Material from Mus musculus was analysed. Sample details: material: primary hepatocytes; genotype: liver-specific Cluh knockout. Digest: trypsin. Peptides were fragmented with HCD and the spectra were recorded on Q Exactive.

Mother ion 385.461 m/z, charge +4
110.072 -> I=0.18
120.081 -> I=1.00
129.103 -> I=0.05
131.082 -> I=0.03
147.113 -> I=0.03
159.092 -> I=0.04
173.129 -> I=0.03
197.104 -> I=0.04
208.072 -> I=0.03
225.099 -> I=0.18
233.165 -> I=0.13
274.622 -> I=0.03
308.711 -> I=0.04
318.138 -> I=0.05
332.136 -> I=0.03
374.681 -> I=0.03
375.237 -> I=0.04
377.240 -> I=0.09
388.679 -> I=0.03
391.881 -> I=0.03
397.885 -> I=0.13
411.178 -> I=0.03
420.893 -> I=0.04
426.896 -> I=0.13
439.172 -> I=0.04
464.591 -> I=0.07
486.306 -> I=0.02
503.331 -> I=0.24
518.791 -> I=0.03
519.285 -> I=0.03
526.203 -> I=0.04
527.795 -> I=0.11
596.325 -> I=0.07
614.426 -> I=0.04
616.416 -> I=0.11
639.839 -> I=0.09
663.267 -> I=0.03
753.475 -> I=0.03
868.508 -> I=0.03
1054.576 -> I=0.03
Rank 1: FLSHWDHITRVK
Certainty: 99%
Molecular formula: C72H107N21O17; Calculated monoisotopic mass: 1537.8154 Da
Fragment annotation:
110.072 -> I=0.18 "immonium H"
120.081 -> I=1.00 "immonium F"
129.103 -> I=0.05 "y1-H2O"
131.082 -> I=0.03 "unknown"
147.113 -> I=0.03 "y1"
159.092 -> I=0.04 "immonium W"
173.129 -> I=0.03 "unknown"
197.104 -> I=0.04 "int(SH-CO)"
208.072 -> I=0.03 "unknown"
225.099 -> I=0.18 "int(SH)"
233.165 -> I=0.13 "a2"
274.622 -> I=0.03 "unknown"
308.711 -> I=0.04 "y5²⁺"
318.138 -> I=0.05 "unknown"
332.136 -> I=0.03 "unknown"
374.681 -> I=0.03 "unknown"
375.237 -> I=0.04 "unknown"
377.240 -> I=0.09 "y6²⁺"
388.679 -> I=0.03 "unknown"
391.881 -> I=0.03 "unknown"
397.885 -> I=0.13 "y9³⁺"
411.178 -> I=0.03 "int(SHW)"
420.893 -> I=0.04 "unknown"
426.896 -> I=0.13 "y10³⁺"
439.172 -> I=0.04 "int(HWD)"
464.591 -> I=0.07 "y11³⁺"
486.306 -> I=0.02 "y4-NH3"
503.331 -> I=0.24 "y4"
518.791 -> I=0.03 "y8-H2O²⁺"
519.285 -> I=0.03 "y8-NH3²⁺"
526.203 -> I=0.04 "int(SHWD)"
527.795 -> I=0.11 "y8²⁺"
596.325 -> I=0.07 "y9²⁺"
614.426 -> I=0.04 "unknown"
616.416 -> I=0.11 "y5"
639.839 -> I=0.09 "y10²⁺"
663.267 -> I=0.03 "unknown"
753.475 -> I=0.03 "y6"
868.508 -> I=0.03 "y7"
1054.576 -> I=0.03 "y8"